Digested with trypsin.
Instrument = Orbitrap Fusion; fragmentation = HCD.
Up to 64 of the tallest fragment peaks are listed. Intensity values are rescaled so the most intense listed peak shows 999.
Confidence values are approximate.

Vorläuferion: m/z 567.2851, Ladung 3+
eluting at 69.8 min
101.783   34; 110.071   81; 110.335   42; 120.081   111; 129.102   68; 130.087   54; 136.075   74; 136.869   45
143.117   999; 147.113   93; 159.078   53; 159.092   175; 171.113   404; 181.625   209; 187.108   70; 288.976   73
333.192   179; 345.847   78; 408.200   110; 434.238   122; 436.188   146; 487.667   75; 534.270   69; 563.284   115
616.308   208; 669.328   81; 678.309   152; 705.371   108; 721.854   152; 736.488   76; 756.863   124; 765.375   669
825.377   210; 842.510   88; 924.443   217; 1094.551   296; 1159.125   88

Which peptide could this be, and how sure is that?
AVSPNHGIVFDETWK
Probability correct: 0.99
Alternatives: nothing close

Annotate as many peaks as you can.
110.071 Imm-H
120.081 Imm-F
129.102 y1-H2O
130.087 y1-NH3
143.117 a2
147.113 y1
159.092 Imm-W
171.113 b2
187.108 int(VS)
333.192 y2
434.238 y3
563.284 y4
616.308 y10^2
678.309 y5
721.854 y12^2
756.863 y13-NH3^2
765.375 y13^2
825.377 y6
924.443 y7
1094.551 y9

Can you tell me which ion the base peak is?
m/z 143.117 is labelled a2, which refers to the first 2 residues (AV), charge 1+, minus CO.

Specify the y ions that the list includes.
y1, y2, y3, y4, y5, y6, y7, y9, y10, y12 and y13.

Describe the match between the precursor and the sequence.
By calculation the m/z is 567.2861, which means an error of -1.8 ppm.